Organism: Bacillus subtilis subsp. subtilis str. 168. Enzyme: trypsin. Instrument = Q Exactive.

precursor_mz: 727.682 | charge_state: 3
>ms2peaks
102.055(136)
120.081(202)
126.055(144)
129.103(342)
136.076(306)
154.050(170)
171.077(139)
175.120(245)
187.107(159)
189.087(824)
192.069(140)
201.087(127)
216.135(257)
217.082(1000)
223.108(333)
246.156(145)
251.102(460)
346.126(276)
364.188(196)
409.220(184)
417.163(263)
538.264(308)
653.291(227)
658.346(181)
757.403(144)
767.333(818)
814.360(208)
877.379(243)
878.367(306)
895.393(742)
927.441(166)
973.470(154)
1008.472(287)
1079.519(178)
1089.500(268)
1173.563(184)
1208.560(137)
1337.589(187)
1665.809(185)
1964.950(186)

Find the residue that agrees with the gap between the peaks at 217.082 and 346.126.
Spacing 129.044 -> glutamate (E), residue mass 129.043.

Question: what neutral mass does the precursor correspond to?
2180.024 Da, obtained as 3 × (m/z − 1.00728).

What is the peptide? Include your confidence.
SEEAVSKLEEALQNDEYAR
Probability: 0.99

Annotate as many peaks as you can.
y1 175.120, y2 246.156, y3 409.220, y4 538.264, y5 653.291, y6 767.333, y7 895.393, y8 1008.472, y9 1079.519, y10 1208.560, y11 1337.589, y14 1665.809, y17 1964.950, b2 217.082, b3 346.126, b4 417.163, b11 1173.563, y7-H2O 877.379, y7-NH3 878.367, a2 189.087, internal VS 187.107, internal EA 201.087, internal SK 216.135, imm E 102.055, imm Y 136.076

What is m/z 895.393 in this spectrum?
The signal at m/z 895.393 corresponds to y7, namely the last 7 residues (QNDEYAR), charge 1+.

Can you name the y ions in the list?
y1, y2, y3, y4, y5, y6, y7, y8, y9, y10, y11, y14 and y17.

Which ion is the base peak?
At m/z 217.082 the ion is b2, which denotes the first 2 residues (SE), charge 1+.